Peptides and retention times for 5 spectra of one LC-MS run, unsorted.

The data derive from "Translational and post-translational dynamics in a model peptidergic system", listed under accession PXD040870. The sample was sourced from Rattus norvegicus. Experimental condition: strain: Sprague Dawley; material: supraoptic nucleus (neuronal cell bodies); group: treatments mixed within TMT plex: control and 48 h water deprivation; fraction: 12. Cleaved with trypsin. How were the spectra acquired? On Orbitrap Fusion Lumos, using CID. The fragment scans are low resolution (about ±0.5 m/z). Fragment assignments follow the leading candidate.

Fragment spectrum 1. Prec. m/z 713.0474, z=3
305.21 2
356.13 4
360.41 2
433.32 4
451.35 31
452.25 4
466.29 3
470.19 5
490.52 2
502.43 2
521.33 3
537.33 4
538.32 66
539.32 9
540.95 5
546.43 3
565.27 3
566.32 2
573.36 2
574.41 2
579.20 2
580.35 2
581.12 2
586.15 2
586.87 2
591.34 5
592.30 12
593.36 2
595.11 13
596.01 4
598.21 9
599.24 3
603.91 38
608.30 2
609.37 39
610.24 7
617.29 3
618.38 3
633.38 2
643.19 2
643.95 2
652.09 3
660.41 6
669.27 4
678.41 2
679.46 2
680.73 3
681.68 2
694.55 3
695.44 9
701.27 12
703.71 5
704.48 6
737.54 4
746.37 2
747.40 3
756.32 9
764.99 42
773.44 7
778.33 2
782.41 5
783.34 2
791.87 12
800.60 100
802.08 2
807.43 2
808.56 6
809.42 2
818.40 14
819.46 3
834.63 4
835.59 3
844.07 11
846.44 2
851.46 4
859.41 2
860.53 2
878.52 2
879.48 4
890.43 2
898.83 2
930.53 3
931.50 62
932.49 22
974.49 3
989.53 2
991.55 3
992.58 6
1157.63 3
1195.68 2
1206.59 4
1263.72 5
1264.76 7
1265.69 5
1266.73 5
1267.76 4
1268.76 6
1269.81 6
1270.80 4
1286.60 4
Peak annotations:
451.35  y1 +K[+304.2071]
538.32  y2 +S
609.37  y3 +A
737.54  y4 +Q
851.46  y5 +N
1206.59  y8 +PEE
603.91  y8^2+
660.41  y9^2+ +L
773.44  y11^2+ +PE
592.30  b3 +[+304.2071]-TDA
818.40  b5 +PE
931.50  b6 +L
1157.63  b8 +PE
1286.60  b9 +E
701.27  b10^2+ +N
764.99  b11^2+ +Q
800.60  b12^2+ +A
844.07  b13^2+ +S
433.32  y1-H2O
591.34  y3-H2O
595.11  y8-H2O^2+ or y8-NH3^2+
756.32  b11-H2O^2+ or b11-NH3^2+
791.87  b12-H2O^2+ or b12-NH3^2+
452.25  y1 13C
539.32  y2 13C
593.36  b3 13C
610.24  y3 13C
819.46  b5 13C
932.49  b6 13C
ID: [+304.2071]-TDAPELPEENQASK[+304.2071]
Confidence in the match: secure
tR = 75.1 min

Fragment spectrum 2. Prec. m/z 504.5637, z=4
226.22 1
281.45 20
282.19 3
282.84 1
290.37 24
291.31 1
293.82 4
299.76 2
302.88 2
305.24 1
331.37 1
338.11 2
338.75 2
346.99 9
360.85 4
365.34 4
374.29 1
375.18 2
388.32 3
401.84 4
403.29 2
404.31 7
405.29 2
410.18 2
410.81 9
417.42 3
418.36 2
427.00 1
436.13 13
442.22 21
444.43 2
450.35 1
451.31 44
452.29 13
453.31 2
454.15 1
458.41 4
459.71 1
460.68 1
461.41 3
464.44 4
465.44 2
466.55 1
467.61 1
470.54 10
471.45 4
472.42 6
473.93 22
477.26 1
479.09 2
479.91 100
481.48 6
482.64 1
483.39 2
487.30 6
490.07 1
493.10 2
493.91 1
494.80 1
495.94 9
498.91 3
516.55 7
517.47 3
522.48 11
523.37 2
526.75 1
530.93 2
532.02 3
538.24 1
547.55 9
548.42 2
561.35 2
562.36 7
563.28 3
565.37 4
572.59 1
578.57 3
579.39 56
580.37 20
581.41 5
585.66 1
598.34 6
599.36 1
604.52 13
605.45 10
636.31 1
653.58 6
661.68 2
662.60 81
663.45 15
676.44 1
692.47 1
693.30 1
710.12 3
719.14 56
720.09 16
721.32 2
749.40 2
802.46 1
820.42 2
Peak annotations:
451.31  y1 +K[+304.2071]
579.39  y2 +Q
290.37  y2^2+
346.99  y3^2+ +I
604.52  b3 +[+304.2071]-VTV
547.55  b5^2+ +GK[+304.2071]
662.60  b7^2+ +DD
719.14  b8^2+ +I
487.30  b2-H2O
452.29  y1 13C
580.37  y2 13C
ID: [+304.2071]-VTVGK[+304.2071]DDIQK[+304.2071]
Confidence in the match: secure
tR = 74.4 min

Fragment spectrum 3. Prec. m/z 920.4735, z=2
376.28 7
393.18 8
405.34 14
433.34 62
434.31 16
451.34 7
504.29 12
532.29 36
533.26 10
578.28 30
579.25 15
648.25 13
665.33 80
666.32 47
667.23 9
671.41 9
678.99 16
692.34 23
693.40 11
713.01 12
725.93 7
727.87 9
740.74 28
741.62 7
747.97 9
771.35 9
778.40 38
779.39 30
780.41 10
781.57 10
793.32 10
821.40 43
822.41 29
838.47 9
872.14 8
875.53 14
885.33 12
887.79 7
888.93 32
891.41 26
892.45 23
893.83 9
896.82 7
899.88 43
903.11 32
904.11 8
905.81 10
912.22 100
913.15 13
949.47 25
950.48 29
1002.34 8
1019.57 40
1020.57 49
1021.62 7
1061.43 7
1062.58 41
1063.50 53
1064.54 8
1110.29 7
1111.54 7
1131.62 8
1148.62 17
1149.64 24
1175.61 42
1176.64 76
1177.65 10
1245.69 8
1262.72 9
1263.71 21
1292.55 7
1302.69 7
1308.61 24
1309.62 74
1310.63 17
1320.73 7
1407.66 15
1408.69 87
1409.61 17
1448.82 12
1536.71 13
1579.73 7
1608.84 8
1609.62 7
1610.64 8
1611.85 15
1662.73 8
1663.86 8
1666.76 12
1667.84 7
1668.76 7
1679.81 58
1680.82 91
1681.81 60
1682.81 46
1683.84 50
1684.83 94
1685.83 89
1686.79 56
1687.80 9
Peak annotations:
393.18  y3 +MSR
578.28  y5 +GQ
665.33  y6 +S
778.40  y7 +I
891.41  y8 +L
1019.57  y9 +Q
1148.62  y10 +E
1308.61  y11 +C[+57.0215]
1407.66  y12 +V
433.34  b1 +[+304.2071]-Q
532.29  b2 +V
692.34  b3 +C[+57.0215]
821.40  b4 +E
949.47  b5 +Q
1062.58  b6 +L
1175.61  b7 +I
1262.72  b8 +S
376.28  y3-NH3
648.25  y6-NH3
1245.69  b8-NH3
1302.69  b9-NH3
405.34  a1
504.29  a2 or y4-NH3
434.31  b1 13C
533.26  b2 13C
579.25  y5 13C
693.40  b3 13C
822.41  b4 13C
ID: [+304.2071]-QVC[+57.0215]EQLISGQMSR
Confidence in the match: secure
tR = 81.1 min

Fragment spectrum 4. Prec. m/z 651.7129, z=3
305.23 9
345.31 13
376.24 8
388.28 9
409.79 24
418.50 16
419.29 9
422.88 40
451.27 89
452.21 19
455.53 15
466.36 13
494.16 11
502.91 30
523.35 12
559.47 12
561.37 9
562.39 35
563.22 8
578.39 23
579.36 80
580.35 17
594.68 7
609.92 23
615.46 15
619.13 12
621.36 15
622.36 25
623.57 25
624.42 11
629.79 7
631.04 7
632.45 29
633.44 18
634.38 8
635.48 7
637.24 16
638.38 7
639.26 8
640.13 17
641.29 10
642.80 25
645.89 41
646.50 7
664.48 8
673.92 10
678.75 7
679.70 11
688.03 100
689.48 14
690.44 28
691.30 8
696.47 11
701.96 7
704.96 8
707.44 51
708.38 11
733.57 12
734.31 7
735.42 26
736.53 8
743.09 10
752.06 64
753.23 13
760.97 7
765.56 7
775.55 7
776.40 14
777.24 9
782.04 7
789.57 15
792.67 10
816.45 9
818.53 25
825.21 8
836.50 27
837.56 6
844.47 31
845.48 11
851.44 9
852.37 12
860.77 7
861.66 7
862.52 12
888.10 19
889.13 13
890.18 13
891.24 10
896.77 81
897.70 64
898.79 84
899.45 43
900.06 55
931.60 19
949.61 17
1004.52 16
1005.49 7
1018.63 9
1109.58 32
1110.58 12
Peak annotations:
451.27  y1 +K[+304.2071]
579.36  y2 +Q
707.44  y3 +Q
844.47  y4 +H
422.88  y4^2+
1004.52  y5 +C[+57.0215]
502.91  y5^2+
559.47  y6^2+ +L
609.92  y7^2+ +T
789.57  y10^2+ +FVL
376.24  b1 +[+304.2071]-A
523.35  b2 +F
622.36  b3 +V
735.42  b4 +L
836.50  b5 +T
949.61  b6 +L
1109.58  b7 +C[+57.0215]
688.03  b9^2+ +HQ
752.06  b10^2+ +Q
561.37  y2-H2O
818.53  b5-H2O
931.60  b6-H2O
645.89  precursor-H2O^3+
452.21  y1 13C
580.35  y2 13C
708.38  y3 13C
736.53  b4 13C
837.56  b5 13C
845.48  y4 13C
1005.49  y5 13C
1110.58  b7 13C
ID: [+304.2071]-AFVLTLC[+57.0215]HQQK[+304.2071]
Confidence in the match: secure
tR = 86.0 min

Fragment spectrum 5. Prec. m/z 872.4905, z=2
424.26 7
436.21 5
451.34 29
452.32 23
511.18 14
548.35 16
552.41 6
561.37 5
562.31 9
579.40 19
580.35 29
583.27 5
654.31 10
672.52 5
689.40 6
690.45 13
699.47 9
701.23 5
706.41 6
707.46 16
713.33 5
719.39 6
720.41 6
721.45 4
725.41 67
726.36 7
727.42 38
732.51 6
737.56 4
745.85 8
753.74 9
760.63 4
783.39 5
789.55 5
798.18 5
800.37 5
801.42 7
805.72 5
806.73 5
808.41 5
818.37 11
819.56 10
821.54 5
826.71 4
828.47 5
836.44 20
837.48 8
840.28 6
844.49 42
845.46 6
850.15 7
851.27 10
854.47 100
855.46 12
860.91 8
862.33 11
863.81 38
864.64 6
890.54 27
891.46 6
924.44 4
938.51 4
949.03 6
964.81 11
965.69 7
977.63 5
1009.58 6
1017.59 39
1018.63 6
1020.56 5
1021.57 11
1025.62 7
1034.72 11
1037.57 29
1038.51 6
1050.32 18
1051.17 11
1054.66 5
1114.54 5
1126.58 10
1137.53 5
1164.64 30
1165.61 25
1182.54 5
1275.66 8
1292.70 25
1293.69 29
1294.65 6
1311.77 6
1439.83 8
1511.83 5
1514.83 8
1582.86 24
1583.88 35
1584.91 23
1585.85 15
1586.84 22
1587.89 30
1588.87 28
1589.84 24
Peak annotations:
451.34  y1 +K[+304.2071]
579.40  y2 +Q
707.46  y3 +Q
854.47  y4 +F
1017.59  y5 +Y
1164.64  y6 +F
1292.70  y7 +Q
452.32  b1 +[+304.2071]-F
580.35  b2 +Q
727.42  b3 +F
890.54  b4 +Y
1037.57  b5 +F
1293.69  b7 +QQ
561.37  y2-H2O
689.40  y3-H2O
690.45  y3-NH3
562.31  b2-H2O
1020.56  b5-NH3
424.26  a1
552.41  a2
699.47  a3
1009.58  a5
863.81  precursor-H2O^2+
855.46  y4 13C
891.46  b4 13C
1018.63  y5 13C
1038.51  b5 13C
1294.65  b7 13C
ID: [+304.2071]-FQFYFQQK[+304.2071]
Confidence in the match: secure
tR = 104.5 min